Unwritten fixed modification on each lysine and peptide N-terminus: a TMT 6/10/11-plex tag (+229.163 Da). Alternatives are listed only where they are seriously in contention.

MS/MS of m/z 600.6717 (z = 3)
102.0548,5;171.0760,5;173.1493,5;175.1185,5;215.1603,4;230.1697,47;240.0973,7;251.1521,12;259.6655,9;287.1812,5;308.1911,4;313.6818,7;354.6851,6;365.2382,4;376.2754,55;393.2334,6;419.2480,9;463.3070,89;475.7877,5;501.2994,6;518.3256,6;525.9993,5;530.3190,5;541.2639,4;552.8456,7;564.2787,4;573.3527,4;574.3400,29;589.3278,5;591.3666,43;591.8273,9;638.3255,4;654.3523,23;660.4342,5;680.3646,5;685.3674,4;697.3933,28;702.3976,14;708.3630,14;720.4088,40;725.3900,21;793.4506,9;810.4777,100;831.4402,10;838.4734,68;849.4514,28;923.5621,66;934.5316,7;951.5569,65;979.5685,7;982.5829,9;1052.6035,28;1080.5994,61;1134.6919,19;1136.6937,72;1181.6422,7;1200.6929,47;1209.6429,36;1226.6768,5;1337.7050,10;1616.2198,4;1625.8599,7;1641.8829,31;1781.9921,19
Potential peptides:
#1 RDH(ox)ALLEEQSK - 90%
Share of listed intensity explained: 72% | From protein: Actinin alpha 4 (ACTN4, A0A8C0N6D7) | Residues: 633-643 | Organism: Canis lupus | Order not shown by the fragments: R1-D2
Identified fragments:
ion	m/z
immonium E	102.05
whole tag	230.17
b2^2	251.15
y3-H2O^2	287.18
b4-NH3^2	354.69
y1	376.28
y2	463.31
b2	501.30
y3-H2O	573.35
y3-NH3	574.34
y3	591.37
b3	654.35
a4	697.39
y4-H2O	702.40
b4-NH3	708.36
y4	720.41
b4	725.39
a5	810.48
y5-H2O	831.44
b5	838.47
y5	849.45
a6	923.56
b6-NH3	934.53
b6	951.56
a7	1052.60
b7	1080.60
a8	1181.64
b8	1209.64
b9	1337.71

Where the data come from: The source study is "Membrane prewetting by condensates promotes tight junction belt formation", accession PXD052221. Organism of origin: Canis lupus familiaris. Sample conditions: strain: MDCK-II. Protease for the digest: trypsin. The data come from Orbitrap Fusion Lumos.